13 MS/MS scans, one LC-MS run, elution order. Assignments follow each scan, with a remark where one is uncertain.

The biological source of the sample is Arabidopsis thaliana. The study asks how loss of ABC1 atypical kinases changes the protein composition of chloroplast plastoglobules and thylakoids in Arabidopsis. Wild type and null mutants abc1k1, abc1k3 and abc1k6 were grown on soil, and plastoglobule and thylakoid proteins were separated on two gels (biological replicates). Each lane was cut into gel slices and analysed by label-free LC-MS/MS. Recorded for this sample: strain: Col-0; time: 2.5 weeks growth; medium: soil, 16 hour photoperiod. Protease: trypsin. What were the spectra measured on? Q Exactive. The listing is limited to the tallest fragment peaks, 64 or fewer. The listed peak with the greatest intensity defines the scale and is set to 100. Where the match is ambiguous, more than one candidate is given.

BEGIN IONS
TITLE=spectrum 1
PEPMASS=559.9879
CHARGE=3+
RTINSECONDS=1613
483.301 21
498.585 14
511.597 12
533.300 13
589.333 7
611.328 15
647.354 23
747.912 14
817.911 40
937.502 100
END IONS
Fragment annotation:
- y_5, 483.301
- y_9, 937.502
- y_10(2+), 533.300
- y_12(2+), 647.354
- b_11-18(2+), 589.333
Peptide candidates:
- ALTVVEKPVEEPAPAK (good)
Formula: C76H128N18O24; Observed mass: 1676.942 Da

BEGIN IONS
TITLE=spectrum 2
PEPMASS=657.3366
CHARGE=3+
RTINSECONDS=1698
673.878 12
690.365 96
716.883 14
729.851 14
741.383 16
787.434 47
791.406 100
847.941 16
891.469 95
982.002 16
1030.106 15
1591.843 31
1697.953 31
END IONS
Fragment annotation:
- y_7, 787.434
- y_12(2+), 690.365
- y_14(2+), 791.406
- y_15(2+), 847.941
- y_16(2+), 891.469
Peptide candidates:
- STSISDPTHEKPGPEFLK (good)
Formula: C87H136N22O30; Observed mass: 1968.988 Da

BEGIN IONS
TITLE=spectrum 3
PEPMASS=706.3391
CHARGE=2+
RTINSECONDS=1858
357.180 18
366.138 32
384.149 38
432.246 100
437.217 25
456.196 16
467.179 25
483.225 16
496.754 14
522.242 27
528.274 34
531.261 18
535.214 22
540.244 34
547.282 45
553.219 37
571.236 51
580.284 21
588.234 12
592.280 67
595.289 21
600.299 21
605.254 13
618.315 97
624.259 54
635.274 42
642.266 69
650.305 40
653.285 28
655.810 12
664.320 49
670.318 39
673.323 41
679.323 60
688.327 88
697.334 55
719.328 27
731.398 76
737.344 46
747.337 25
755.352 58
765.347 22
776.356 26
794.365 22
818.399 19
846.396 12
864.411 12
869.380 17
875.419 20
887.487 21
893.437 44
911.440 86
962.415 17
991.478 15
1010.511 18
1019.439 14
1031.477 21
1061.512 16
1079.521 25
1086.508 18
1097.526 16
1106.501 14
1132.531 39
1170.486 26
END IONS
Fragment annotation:
- y_4, 432.246
- y_5, 571.236
- y_6, 642.266
- y_7, 755.352
- y_9, 911.440
- y_10, 1010.511
- y_11, 1097.526
- y_5-18, 553.219
- y_6-18, 624.259
- y_7-18, 737.344
- y_9-18, 893.437
- y_10-18(2+), 496.754
- y_11-18, 1079.521
- b_4-18, 384.149
- b_5-18, 483.225
- b_6-18, 540.244
- b_10-18, 962.415
- b_11-18, 1019.439
- b_12-18, 1132.531
- p-18(2+), 697.334
Peptide candidates:
- EGQSVGVIADGIDK with an aluminium ion in place of three protons (+23.958 Da) (unlocalised) (good)
Observed mass: 1410.664 Da

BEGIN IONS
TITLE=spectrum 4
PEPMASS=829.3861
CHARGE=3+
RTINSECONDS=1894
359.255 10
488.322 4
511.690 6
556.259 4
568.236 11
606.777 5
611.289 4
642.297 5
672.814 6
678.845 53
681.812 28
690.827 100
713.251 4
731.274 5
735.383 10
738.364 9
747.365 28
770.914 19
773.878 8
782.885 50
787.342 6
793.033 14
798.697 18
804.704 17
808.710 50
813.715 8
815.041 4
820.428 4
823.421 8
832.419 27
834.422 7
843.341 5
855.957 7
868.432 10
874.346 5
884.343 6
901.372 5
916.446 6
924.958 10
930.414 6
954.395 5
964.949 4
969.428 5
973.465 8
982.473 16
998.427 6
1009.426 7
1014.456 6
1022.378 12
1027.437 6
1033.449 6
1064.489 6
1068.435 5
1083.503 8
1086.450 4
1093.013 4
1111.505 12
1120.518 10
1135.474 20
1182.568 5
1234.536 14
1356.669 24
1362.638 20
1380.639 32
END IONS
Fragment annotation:
- y_11(2+), 606.777
- y_12(2+), 642.297
- y_13, 1380.639
- y_13(2+), 690.827
- y_14(2+), 747.365
- y_15(2+), 782.885
- y_16(2+), 832.419
- y_18(2+), 924.958
- y_19(2+), 982.473
- y_13-18, 1362.638
- y_13-18(2+), 681.812
- y_14-18(2+), 738.364
- y_15-18(2+), 773.878
- y_16-18(2+), 823.421
- y_18-17(2+), 916.446
- y_19-18(2+), 973.465
- y_21-18(2+), 1083.503
Peptide candidates:
- GGSTGYDNAVALPAGGRGDEEELVK + an aluminium ion in place of three protons (+23.958 Da) (site open) (tentative)
Observed mass: 2485.136 Da

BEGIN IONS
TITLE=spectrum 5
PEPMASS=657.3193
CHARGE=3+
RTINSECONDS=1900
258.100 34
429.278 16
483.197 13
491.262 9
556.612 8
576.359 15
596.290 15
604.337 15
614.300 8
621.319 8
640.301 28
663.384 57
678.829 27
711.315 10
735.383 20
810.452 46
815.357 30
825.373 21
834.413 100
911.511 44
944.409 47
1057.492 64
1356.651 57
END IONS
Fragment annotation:
- y_4, 429.278
- y_5, 576.359
- y_6, 663.384
- y_7, 810.452
- y_8, 911.511
- y_12(2+), 621.319
- y_13, 1356.651
- y_13(2+), 678.829
- y_14(2+), 735.383
- y_16(2+), 834.413
- b_5, 614.300
- b_4-18, 483.197
- b_5-18, 596.290
- b_6-18, 711.315
- b_8-18, 825.373
Peptide candidates:
- QC[+71.0371]PTIDGGSETFSFKPGK (good)
Protein's organism: Arabidopsis thaliana; Observed mass: 1968.936 Da

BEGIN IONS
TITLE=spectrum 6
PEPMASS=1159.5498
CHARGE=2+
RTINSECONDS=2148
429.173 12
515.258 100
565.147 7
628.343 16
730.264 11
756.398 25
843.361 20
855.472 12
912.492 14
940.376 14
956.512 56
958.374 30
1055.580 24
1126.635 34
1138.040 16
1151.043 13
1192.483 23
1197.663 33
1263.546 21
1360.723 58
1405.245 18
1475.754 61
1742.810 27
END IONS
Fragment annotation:
- y_5, 515.258
- y_6, 628.343
- y_7, 756.398
- y_8, 855.472
- y_9, 956.512
- y_10, 1055.580
- y_11, 1126.635
- y_12, 1197.663
- y_13, 1360.723
- y_14, 1475.754
- b_3, 429.173
- b_6, 730.264
- b_7, 843.361
- b_8, 958.374
- b_10, 1192.483
- b_8-18, 940.376
- p-17(2+), 1151.043
Peptide candidates:
- FKEEDGIDYAAVTVQLPGGER and an aluminium ion in place of three protons (+23.958 Da), position not fixed by the fragments (good)
Observed mass: 2317.085 Da

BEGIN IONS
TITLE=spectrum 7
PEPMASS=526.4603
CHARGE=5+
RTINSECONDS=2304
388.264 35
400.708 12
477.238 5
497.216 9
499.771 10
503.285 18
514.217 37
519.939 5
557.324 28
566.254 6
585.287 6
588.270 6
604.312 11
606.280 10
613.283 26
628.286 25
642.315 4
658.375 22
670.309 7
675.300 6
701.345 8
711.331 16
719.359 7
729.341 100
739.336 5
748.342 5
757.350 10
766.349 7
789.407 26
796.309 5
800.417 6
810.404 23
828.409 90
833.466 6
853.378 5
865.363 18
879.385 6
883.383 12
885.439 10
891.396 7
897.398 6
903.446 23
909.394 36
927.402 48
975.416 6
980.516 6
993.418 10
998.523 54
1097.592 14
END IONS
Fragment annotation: -
Peptide candidates: unassigned
Observed mass: 2627.265 Da

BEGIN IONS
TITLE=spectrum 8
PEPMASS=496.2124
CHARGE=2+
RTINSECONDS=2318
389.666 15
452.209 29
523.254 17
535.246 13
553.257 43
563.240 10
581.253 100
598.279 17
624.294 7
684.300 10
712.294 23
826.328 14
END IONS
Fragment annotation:
- b_5, 581.253
- b_6, 712.294
- b_7, 826.328
- b_5-18, 563.240
- a_5, 553.257
- a_6, 684.300
Peptide candidates:
- VQLSEMNF with an aluminium ion in place of three protons (+23.958 Da); the site is not settled (speculative)
Observed mass: 990.410 Da

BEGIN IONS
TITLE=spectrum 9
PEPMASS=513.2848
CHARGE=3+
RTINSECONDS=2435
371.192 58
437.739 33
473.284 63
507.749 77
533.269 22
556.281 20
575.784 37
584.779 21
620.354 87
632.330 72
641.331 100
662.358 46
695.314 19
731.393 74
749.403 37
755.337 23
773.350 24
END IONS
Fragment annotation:
- y_4, 473.284
- y_5, 620.354
- y_6, 773.350
- y_9(2+), 507.749
- y_10(2+), 556.281
- y_6-18, 755.337
Peptide candidates:
- LVLTPAAVEFLNAR plus an aluminium ion in place of three protons (+23.958 Da), site not determined (tentative)
Observed mass: 1536.833 Da

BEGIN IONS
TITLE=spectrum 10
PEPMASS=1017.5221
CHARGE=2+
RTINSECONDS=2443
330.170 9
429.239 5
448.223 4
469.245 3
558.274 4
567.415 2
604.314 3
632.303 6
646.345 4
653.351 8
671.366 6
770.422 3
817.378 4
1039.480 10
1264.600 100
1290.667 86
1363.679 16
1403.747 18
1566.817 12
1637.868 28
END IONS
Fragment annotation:
- y_3, 448.223
- y_10, 1039.480
- y_12, 1264.600
- y_13, 1363.679
- b_3, 330.170
- b_4, 429.239
- b_6, 671.366
- b_7, 770.422
- b_6-18, 653.351
Peptide candidates:
- TLDVLEVPQGSGSGFVWDK (good)
Formula: C92H140N22O30; Observed mass: 2033.030 Da

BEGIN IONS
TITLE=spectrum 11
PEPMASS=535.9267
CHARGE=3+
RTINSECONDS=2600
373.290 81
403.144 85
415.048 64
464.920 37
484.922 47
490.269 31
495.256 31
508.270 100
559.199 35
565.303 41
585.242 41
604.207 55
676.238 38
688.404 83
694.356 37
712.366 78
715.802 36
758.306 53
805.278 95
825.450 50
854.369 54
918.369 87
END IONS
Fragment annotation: -
Peptide candidates: unidentified
Observed mass: 1604.758 Da

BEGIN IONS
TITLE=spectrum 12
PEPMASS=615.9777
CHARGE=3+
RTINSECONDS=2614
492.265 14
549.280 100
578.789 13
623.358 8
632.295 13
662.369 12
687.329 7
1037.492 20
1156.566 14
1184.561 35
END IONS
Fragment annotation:
- y_4, 492.265
- y_5, 549.280
- y_6, 662.369
- y_11(2+), 632.295
- b_10, 1037.492
- b_11, 1184.561
- a_11, 1156.566
Peptide candidates:
- GAELVLFPEGFIGGYPR plus an aluminium ion in place of three protons (+23.958 Da), site not determined (tentative)
Observed mass: 1844.911 Da

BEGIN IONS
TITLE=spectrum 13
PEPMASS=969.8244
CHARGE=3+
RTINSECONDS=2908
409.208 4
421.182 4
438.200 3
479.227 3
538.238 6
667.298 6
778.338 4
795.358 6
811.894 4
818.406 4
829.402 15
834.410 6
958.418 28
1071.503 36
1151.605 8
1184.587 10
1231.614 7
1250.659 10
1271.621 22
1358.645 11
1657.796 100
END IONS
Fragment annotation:
- y_3, 409.208
- y_5, 667.298
- y_6, 795.358
- y_7, 958.418
- y_8, 1071.503
- y_9, 1184.587
- y_10, 1271.621
- y_11, 1358.645
- y_14, 1657.796
- y_14(2+), 829.402
- b_7, 834.410
- b_10, 1151.605
- b_11, 1250.659
- y_6-17, 778.338
- internal-W(+31.99)LF, 479.227
Peptide candidates:
- FNGLAW(+31.99)LFLGVPTTSSLLYQEEFDK (speculative)
Observed mass: 2906.451 Da